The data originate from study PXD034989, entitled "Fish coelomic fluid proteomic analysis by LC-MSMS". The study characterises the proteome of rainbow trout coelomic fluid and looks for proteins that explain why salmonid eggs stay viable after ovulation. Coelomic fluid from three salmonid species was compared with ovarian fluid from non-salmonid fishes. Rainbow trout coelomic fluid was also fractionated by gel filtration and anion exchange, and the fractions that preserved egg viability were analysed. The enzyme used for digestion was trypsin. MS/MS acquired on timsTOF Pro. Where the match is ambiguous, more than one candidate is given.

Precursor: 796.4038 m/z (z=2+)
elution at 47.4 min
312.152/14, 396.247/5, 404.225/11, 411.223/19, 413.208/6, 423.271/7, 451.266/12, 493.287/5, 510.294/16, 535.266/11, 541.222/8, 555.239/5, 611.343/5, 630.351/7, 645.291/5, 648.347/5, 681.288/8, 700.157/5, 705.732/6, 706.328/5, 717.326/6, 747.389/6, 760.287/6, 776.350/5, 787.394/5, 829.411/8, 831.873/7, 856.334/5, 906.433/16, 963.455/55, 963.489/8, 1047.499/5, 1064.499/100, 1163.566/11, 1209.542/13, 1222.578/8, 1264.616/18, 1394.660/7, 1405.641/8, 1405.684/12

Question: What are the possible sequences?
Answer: VVETVTGEEIMTQR
Est. probability: 99%

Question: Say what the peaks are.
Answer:
ion	m/z
y9	1064.499
y8	963.455
b4-18	411.223
y11	1264.616
y7	906.433
b5-18	510.294
y3	404.225
y10	1163.566
y4	535.266
b6-18	611.343
precursor-18^2	787.394
y5	648.347

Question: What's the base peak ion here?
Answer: m/z: 1064.499 | Ion: y9 | Description: the last 9 residues (TGEEIMTQR), charge 1+

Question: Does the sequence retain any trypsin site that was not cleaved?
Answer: No missed sites.

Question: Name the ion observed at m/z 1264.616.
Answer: The identity of the m/z 1264.616 peak is y11: the last 11 residues (TVTGEEIMTQR), charge 1+.

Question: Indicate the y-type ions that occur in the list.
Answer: y3, y4, y5, y7, y8, y9, y10 and y11.